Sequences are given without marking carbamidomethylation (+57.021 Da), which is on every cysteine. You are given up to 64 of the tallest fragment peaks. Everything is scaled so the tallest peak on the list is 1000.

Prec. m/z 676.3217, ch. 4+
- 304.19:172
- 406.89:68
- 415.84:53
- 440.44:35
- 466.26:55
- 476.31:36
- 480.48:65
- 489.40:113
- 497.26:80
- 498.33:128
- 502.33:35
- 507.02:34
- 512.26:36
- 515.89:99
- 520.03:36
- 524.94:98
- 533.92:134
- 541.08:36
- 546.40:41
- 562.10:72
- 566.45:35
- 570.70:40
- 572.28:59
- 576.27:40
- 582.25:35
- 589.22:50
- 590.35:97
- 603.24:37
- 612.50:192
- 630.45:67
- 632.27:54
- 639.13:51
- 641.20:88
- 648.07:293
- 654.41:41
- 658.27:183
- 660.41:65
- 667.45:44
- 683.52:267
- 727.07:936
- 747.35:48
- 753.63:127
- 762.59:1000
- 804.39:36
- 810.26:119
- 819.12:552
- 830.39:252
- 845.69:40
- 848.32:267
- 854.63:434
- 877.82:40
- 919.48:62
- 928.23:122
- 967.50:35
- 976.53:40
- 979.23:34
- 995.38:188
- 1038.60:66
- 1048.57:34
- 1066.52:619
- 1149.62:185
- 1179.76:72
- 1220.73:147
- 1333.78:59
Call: DDRSDASTFALASAATEYAALRDER
Certainty: 0.99
Molecular formula: C112H176N34O44; Calculated mass: 2701.2580 Da; Precursor mass error: -0.1 ppm
Labelled peaks: y2+ at 304.19, y7+ at 830.39, y8++ at 497.26, y10++ at 612.50, y11++ at 648.07, y12++ at 683.52, y13++ at 727.07, y14++ at 762.59, y15++ at 819.12, y16++ at 854.63, b5+ at 589.22, b7+ at 747.35, b8+ at 848.32, b9+ at 995.38, b9++ at 498.33, b10+ at 1066.52, b10++ at 533.92, b11++ at 590.35, y8-NH3+ at 976.53, y22-H2O++ at 1149.62, b5-NH3+ at 572.28, a6+ at 632.27, y17++ or b18-H2O++ at 928.23

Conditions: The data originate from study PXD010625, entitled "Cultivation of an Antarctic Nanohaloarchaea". Sample details: run type: fraction series; organism: Candidatus Nanohaloarchaeum antarcticus with Halorubrum lacusprofundi (enrichment co-culture); material: cells (whole cell protein extract); extract: SDS-PAGE gel slice, in-gel trypsin digest; fraction: gel slice 175-315 kDa. Protein cleavage by trypsin. Spectrometer: Orbitrap Fusion Lumos. The fragment scans are low resolution (about ±0.5 m/z).